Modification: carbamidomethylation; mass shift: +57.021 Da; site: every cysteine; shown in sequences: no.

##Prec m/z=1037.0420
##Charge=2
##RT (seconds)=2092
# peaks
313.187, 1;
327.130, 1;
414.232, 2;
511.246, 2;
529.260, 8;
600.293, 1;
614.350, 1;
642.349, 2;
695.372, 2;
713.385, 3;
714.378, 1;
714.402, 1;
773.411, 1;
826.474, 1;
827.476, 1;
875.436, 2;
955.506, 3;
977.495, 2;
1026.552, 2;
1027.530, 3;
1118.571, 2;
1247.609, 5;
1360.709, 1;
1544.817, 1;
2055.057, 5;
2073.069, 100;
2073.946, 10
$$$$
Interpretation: AIGATDLAIEAATENEEVKK, 90%
Elemental formula: C88H149N23O34
Intensity explained: 84%
Bond coverage: 9 of 19
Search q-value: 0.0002
From protein: 3-hydroxybutyryl-CoA dehydrogenase (CCNA_00752, A0A0H3C7Q1)
Organism: Caulobacter vibrioides
Observed mass: 2072.069 Da
Ion assignments: 313.187 b4 | 414.232 b5 | 511.246 b6-H2O | 529.260 b6 | 614.350 y5-H2O | 642.349 b7 | 695.372 b8-H2O | 713.385 b8 | 826.474 b9 | 875.436 y7 | 955.506 b10 | 1026.552 b11 | 1118.571 y10 | 1247.609 y11 | 1360.709 y12 | 1544.817 y14 | 2073.069 p

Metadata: The sample under study is from Caulobacter vibrioides NA1000. Sample conditions: strain: NA1000; material: whole cells. Protease used: trypsin. Note that the instrument was timsTOF Pro.